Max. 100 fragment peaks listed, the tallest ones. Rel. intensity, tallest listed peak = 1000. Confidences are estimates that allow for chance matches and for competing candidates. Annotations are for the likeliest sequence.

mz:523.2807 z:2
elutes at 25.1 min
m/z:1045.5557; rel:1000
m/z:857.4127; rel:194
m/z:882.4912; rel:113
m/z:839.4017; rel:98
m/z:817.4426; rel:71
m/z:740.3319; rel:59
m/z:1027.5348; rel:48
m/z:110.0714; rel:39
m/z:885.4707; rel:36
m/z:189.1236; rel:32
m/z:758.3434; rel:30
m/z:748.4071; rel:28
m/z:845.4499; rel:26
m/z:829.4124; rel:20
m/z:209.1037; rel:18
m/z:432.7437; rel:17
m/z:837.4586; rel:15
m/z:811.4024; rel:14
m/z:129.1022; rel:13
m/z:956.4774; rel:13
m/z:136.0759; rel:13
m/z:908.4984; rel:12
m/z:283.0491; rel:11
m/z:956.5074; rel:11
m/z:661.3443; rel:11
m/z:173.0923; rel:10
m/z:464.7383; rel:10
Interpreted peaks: 837.46 is y8; 908.50 is y9; 209.10 is b2; 748.41 is b7; 885.47 is b8; 956.51 is b9; 1045.56 is p; 110.07 is H immonium
Peptide: HAAQQVLHAA
How sure: fairly confident
Other candidates: none found
Mods: none
Molecular formula: C45H72N16O13
Calculated mass: 1044.5465 Da
Precursor error: +0.4 ppm
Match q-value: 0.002
Observed mass: 1044.547 Da
Likely co-fragmented peptide: EADGARSAVVA, charge 2, m/z 523.27; its peaks: 189.12 is y2; 758.34 is b8; 845.45 is y9; 857.41 is b9; 956.48 is b10

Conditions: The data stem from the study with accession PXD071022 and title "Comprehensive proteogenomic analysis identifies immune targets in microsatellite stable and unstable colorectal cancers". Sample species: Homo sapiens. The sample: material: primary tumor tissue (colon); clinical group: colorectal adenocarcinoma; extract: HLA class I peptides (W6/32 immunoprecipitation). No protease step here; the peptides were measured undigested. Instrument | Orbitrap Ascend.